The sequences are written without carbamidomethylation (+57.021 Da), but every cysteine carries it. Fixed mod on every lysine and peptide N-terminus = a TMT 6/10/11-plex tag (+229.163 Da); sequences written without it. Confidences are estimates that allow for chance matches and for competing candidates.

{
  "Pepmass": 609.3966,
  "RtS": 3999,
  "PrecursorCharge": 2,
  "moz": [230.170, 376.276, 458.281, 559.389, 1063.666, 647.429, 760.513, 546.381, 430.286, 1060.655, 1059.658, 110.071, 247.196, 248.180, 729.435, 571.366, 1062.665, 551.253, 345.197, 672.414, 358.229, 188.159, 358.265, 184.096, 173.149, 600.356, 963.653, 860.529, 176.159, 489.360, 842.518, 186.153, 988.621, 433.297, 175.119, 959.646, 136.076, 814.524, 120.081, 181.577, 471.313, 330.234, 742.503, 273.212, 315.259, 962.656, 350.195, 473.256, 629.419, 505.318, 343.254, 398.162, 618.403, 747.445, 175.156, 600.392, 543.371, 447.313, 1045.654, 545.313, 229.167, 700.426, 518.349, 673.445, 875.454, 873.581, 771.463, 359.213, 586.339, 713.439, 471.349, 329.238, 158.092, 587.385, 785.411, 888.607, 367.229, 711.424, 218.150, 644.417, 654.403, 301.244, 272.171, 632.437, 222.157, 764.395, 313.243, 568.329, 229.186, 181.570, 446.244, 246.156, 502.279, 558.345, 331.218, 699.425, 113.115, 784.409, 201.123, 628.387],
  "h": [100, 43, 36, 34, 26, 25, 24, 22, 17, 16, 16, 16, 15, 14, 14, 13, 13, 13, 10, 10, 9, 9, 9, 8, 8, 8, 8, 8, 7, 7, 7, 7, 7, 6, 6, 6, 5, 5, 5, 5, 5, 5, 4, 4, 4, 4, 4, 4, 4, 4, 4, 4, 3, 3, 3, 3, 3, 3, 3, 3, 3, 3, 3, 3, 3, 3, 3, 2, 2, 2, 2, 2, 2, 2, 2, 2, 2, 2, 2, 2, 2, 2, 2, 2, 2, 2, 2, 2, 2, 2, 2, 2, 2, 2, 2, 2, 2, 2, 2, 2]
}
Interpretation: LDISAIK
Confidence: 45%
Alternatives: DILGTLK - 15%; another sequence or form - 40%
More than one sequence is compatible with the scan.
Measured neutral mass: 1216.779 Da
Labelled peaks for the leading candidate: 376.28 [y1 +K] | 489.36 [y2 +I] | 647.43 [y4 +SA] | 760.51 [y5 +I] | 343.25 [b1 +L] | 458.28 [b2 +D] | 571.37 [b3 +I] | 729.44 [b5 +SA] | 842.52 [b6 +I] | 358.27 [y1-H2O] | 471.35 [y2-H2O] | 629.42 [y4-H2O] | 742.50 [y5-H2O] | 711.42 [b5-H2O] | 315.26 [a1] | 430.29 [a2] | 543.37 [a3] | 814.52 [a6] | 600.39 [p-H2O(2+)] | 230.17 [whole tag]

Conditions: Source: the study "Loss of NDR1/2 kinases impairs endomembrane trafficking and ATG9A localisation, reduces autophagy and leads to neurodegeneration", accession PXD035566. Taxon: Mus musculus. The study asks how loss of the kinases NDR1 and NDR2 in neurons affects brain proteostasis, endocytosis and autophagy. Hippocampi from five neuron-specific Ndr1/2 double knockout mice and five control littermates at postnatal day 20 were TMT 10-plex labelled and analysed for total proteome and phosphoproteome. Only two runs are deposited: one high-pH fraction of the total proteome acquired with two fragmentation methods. Recorded for this sample: strain: C57BL/6J background; material: hippocampus; time: postnatal day 20; extract: total proteome (phospho-enrichment flow-through), high-pH reversed-phase fraction; tmt mix: 5 control and 5 Ndr1/2 double knockout hippocampi; fraction: high-pH fraction 4. The proteins had been digested by trypsin. Spectra were acquired by HCD fragmentation; the instrument was Orbitrap Eclipse.